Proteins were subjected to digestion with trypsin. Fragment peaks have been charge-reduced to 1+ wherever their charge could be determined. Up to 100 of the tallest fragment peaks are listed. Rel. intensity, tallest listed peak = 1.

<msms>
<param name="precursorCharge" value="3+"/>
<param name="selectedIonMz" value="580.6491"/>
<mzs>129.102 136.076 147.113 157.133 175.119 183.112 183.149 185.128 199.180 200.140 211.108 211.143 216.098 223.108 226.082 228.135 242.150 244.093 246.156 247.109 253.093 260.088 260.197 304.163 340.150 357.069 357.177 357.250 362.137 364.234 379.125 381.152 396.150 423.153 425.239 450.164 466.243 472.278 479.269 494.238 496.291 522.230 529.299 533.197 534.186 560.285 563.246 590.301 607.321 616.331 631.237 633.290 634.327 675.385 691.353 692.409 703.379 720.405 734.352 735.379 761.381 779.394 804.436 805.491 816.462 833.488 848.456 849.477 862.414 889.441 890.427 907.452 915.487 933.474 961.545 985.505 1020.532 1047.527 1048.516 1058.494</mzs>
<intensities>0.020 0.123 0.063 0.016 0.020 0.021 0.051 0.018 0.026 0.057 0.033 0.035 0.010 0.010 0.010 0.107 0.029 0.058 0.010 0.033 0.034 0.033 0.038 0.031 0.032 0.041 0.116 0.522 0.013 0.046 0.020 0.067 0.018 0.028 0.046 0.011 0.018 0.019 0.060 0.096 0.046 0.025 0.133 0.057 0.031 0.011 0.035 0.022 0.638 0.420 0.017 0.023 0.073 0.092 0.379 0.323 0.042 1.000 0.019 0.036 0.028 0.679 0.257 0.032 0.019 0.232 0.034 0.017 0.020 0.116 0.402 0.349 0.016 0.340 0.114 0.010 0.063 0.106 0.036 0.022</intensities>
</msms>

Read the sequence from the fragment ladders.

The precursor appears at m/z 580.6491 with charge 3+; its neutral mass is 1738.925 Da.

y-ion ladder, read starting at the C-terminus, from H2O plus a proton (19.018):
y1 147.113: +128.095 = K
y2 260.197: +113.084 = L/I
y3 357.250: +97.053 = P
y4 472.278: +115.028 = D
y5 529.299: +57.021 = G
y6 616.331: +87.032 = S
y7 779.394: +163.063 = Y
y8 907.452: +128.058 = Q
y9 1020.532: +113.080 = L/I
Final y -> MH+: 719.40 = a gap that this step does not resolve

Here is the b series, read from the N-terminus and starting from a proton (1.007):
b ion 364.234: +363.227 = a gap that this step does not resolve
b ion 607.321: +243.087 = maybe D + Q, or E + N, or G + W; order not shown
b ion 720.405: +113.084 = L/I
b ion 833.488: +113.083 = L/I
b ion 961.545: +128.057 = Q

These steps get as far as <gap 363.227><gap 243.087>LLQYSGDPLK, leaving the gaps open. L = Leu or Ile.

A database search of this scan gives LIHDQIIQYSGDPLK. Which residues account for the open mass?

363.227 Da is LIH, whose residues add up to 363.227.
243.087 Da is DQ, whose residues add up to 243.086.
Total: 1738.925 Da calculated, 1738.925 Da from the precursor.

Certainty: 99%
Fragment matches: 147.11: y1; 260.20: y2; 357.25: y3; 472.28: y4; 529.30: y5; 616.33: y6; 779.39: y7; 907.45: y8; 1020.53: y9; 364.23: b3; 607.32: b5; 304.16: b5^2+; 720.41: b6; 833.49: b7; 961.55: b8; 129.10: y1-18; 761.38: y7-18; 889.44: y8-18; 890.43: y8-17; 703.38: b6-17; 816.46: b7-17; 199.18: a2; 692.41: a6; 805.49: a7; 183.15: internal PL-28; 211.14: internal PL; 216.10: internal DQ-28; 242.15: internal QI; 244.09: internal DQ; 253.09: internal HD; 260.09: internal SGD; 357.18: internal DQI; 381.15: internal HDQ; 423.15: internal YSGD; 494.24: internal IHDQ; 136.08: Y immonium